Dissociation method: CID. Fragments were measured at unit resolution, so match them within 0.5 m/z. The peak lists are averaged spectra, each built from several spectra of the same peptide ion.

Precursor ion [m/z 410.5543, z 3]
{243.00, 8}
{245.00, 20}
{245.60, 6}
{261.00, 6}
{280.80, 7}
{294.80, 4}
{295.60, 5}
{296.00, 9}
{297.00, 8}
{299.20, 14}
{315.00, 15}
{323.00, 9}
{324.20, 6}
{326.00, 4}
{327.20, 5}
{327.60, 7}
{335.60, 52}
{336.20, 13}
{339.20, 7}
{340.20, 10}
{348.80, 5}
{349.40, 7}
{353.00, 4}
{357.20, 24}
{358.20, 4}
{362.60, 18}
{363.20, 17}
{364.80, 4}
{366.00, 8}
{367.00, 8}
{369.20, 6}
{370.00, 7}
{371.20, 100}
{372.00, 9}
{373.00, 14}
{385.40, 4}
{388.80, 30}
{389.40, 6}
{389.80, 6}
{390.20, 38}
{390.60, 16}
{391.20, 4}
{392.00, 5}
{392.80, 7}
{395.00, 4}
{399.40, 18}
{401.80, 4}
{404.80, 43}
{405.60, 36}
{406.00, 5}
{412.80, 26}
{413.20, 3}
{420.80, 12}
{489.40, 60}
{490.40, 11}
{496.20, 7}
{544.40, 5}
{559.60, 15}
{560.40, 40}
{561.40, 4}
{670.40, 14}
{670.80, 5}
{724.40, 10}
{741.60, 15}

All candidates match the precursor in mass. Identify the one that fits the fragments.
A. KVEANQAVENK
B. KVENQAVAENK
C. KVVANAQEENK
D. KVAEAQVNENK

Choose A, KVEANQAVENK. The b and y ion matches total 13 for A, 9 for B, 5 for C and 6 for D.

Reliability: 99%
Fragment annotation: y5(2+) = 280.80, b6(2+) = 335.60, b3-NH3 = 340.20, b3 = 357.20, b3 isotope = 358.20, b7(2+) = 371.20, y3 = 390.20, y7(2+) = 401.80, prec-H2O(3+) = 404.80, b8(2+) = 420.80, y4 = 489.40, y4 isotope = 490.40, y5 = 560.40, y5 isotope = 561.40, b6 = 670.40, b7 = 741.60